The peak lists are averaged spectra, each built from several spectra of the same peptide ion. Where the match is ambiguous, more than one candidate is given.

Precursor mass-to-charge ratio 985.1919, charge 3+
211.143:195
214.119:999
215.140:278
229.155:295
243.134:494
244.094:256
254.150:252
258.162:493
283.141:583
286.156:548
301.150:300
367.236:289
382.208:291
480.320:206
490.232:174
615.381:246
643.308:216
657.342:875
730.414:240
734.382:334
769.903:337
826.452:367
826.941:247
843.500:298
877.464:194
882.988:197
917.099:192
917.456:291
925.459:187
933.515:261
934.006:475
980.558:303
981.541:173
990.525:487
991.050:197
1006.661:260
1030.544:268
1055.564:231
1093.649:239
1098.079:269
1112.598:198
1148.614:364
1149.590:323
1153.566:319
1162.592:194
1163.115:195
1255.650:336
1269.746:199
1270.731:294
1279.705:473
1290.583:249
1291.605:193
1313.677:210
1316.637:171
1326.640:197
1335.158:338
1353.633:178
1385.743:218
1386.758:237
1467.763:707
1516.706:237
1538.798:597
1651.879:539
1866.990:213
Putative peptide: NVSVNEPFFQGHFPGKPIFPGVLILEA - 0.60 or another sequence or form - 0.40
Matched peaks: 214.119 b2 | 283.141 b3-H2O | 301.150 b3 | 382.208 b4-H2O | 643.308 b6 | 1162.592 b10

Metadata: The analysed material came from Escherichia coli. Fragmentation technique: HCD.